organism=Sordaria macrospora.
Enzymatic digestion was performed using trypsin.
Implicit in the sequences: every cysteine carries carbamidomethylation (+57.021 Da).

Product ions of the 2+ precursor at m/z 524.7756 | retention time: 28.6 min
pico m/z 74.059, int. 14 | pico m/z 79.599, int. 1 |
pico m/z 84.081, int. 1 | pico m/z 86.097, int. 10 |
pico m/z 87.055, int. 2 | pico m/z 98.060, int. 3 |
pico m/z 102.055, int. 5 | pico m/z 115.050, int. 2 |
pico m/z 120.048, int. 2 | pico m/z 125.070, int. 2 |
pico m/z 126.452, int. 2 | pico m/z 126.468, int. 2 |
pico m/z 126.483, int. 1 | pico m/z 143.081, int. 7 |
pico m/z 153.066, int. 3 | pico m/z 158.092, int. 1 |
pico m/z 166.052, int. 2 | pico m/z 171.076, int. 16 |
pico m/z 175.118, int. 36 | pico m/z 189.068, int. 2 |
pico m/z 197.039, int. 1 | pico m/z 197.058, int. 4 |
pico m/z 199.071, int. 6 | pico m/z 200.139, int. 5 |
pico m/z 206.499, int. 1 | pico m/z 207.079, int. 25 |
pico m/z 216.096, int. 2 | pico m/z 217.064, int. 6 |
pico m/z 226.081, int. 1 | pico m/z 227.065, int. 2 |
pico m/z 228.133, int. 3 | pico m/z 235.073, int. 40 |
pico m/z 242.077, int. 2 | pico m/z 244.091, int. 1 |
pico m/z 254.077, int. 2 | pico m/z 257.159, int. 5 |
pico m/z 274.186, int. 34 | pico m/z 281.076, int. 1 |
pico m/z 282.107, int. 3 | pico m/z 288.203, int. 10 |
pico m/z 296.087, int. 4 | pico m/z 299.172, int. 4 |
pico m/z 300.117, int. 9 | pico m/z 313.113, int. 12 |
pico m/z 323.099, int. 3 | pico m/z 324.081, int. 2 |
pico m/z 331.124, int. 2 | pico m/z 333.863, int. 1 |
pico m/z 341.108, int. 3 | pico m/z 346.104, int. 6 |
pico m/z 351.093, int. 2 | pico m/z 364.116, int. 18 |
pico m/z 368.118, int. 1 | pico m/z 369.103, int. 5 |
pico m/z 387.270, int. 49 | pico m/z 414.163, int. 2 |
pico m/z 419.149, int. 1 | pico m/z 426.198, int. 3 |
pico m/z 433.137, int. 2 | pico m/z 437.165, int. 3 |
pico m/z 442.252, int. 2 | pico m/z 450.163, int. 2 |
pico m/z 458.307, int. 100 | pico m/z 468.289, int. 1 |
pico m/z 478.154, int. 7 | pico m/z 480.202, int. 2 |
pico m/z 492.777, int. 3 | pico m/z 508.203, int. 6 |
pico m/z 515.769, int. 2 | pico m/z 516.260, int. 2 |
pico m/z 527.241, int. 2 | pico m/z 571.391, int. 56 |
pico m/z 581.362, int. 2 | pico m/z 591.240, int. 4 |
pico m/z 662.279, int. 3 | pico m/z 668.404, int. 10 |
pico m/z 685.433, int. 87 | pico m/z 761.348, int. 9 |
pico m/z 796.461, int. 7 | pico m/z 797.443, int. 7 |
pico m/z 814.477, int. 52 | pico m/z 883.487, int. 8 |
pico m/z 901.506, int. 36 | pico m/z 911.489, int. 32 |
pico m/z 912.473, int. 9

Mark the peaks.
L/I immonium = 86.097; N immonium = 87.055; E immonium = 102.055; a(1) = 120.048; y(1)-NH3 = 158.092; b(2)-CH4SO = 171.076; y(1) = 175.118; int. NL-CO = 200.139; a(2) = 207.079; int. EN-CO = 216.096; b(2)-H2O = 217.064; int. EN-H2O = 226.081; int. NL = 228.133; b(2) = 235.073; int. EN = 244.091; y(2)-NH3 = 257.159; y(2) = 274.186; int. NLA = 299.172; b(3)-CH4SO = 300.117; int. SEN-H2O = 313.113; int. SEN = 331.124; b(3)-H2O = 346.104; b(3) = 364.116; y(3) = 387.270; b(4)-CH4SO = 414.163; y(8)-H2O++ = 442.252; a(4) = 450.163; y(4) = 458.307; b(4) = 478.154; precursor-CH4SO++ = 492.777; precursor-H2O++ = 515.769; precursor-NH3++ = 516.260; b(5)-CH4SO = 527.241; y(5) = 571.391; b(5) = 591.240; b(6) = 662.279; y(6)-NH3 = 668.404; y(6) = 685.433; y(7)-H2O = 796.461; y(7)-NH3 = 797.443; y(7) = 814.477; y(8) = 901.506

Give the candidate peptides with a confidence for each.
1) M[Oxidation]SENLAIVR [99%]

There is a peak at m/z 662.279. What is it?
Peak m/z 662.279 -> b(6): the first 6 residues (MSENLA), charge 1+.

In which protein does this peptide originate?
Aconitate hydratase, mitochondrial (SMACR_03518, A0A8S9A201), residues 52 to 60.

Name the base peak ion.
That's y(4) at m/z 458.307, in other words the last 4 residues (AIVR), charge 1+.

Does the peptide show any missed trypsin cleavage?
No.